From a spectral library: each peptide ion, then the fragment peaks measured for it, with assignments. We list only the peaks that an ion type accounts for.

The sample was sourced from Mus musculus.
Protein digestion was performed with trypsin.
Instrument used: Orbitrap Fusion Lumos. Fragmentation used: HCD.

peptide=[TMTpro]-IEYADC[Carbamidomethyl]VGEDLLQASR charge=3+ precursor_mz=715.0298
136.076 22 imm(Y)
175.119 14 y1
187.072 16 int(AD)
262.151 13 y2
276.065 8 int(DC[Carbamidomethyl])
302.099 9 int(GED)
305.215 13 intact tag
333.188 17 y3
350.135 6 int(YAD)
390.304 5 a1
418.299 25 b1
444.220 5 y4-NH3
461.247 24 y4
547.342 60 b2
574.332 28 y5
682.410 6 a3
687.416 30 y6
710.406 68 b3
781.443 33 b4
802.443 28 y7
896.470 46 b5
931.485 13 y8
970.496 6 y9-H2O
988.508 100 y9
1028.507 8 a6
1056.501 24 b6
1087.577 15 y10
Confidence in the match: 0.99

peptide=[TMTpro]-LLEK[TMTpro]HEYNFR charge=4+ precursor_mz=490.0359
102.055 10 imm(E)
110.072 65 imm(H)
120.081 8 imm(F)
136.076 4 imm(Y)
158.093 4 y1-NH3
175.119 16 y1
239.114 8 int(HE-CO)
267.110 6 int(HE)
278.114 3 int(YN)
305.162 8 y2-NH3
305.215 32 intact tag
322.188 7 y2
390.304 8 a1
410.601 9 b5+++
418.299 42 b1
419.205 8 y3-NH3
433.202 22 y6++
433.238 5 y7+++
436.231 15 y3
453.616 10 b6+++
485.533 5 parent-H2O++++
485.783 5 parent-NH3++++
531.384 33 b2
545.984 3 b8+++
546.869 100 b4++
562.354 5 int(EK[TMTpro])
599.295 65 y4
615.398 5 b5++
649.354 8 y7++
660.427 24 b3
710.328 9 y5-H2O
713.875 9 y8++
728.338 71 y5
770.418 11 y9++
865.398 30 y6
Confidence in the match: 0.99

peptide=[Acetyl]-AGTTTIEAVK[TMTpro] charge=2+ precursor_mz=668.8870
159.077 1 int(GT)
171.077 3 b2
187.145 4 int(TI-CO)
215.139 3 int(TI)
243.134 3 int(IE)
244.129 6 a3
254.114 12 b3-H2O
272.125 33 b3
305.215 6 intact tag
314.172 2 int(IEA)
344.182 3 int(TIE)
355.162 32 b4-H2O
373.172 5 b4
445.230 2 int(TTIE)
451.321 100 y1
456.210 58 b5-H2O
474.221 6 b5
550.390 54 y2
569.294 30 b6-H2O
587.305 5 b6
621.427 47 y3
698.337 3 b7-H2O
716.347 4 b7
732.460 14 y4-H2O
750.470 73 y4
863.554 19 y5
964.601 8 y6
1065.648 3 y7
Confidence in the match: 0.99

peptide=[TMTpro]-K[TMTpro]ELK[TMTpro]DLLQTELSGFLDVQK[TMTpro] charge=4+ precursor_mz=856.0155
120.081 34 imm(F)
305.214 31 intact tag
451.320 100 y1
509.661 23 b5+++
547.357 13 b6+++
561.365 10 y2-H2O
562.353 30 y2-NH3
579.379 58 y2
585.054 16 b7+++
627.737 32 b8+++
661.420 16 b9+++
678.447 41 y3
704.435 74 b10+++
742.130 35 b11+++
763.991 21 b5++
771.139 21 b12+++
790.148 26 b13+++
793.475 61 y4
839.167 8 b14+++
877.073 21 b7++
906.560 26 y5
915.207 9 b16+++
915.544 17 b16+++ M+1
941.106 22 b8++
991.628 12 b9++
1056.147 18 b10++
1110.643 8 y7
1175.709 8 b13-H2O++
1197.680 8 y8
Confidence in the match: 0.99

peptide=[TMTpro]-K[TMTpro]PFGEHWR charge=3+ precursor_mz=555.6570
110.072 26 imm(H)
159.092 15 imm(W)
175.119 46 y1
305.215 37 intact tag
361.199 12 y2
369.262 36 b1++
481.230 11 y3-NH3
498.258 39 y3
568.251 9 int(PFGEH)
584.357 20 b5++
652.887 13 b6++
684.321 11 y5
831.390 8 y6
911.419 23 y7-NH3
928.444 100 y7
Confidence in the match: 0.99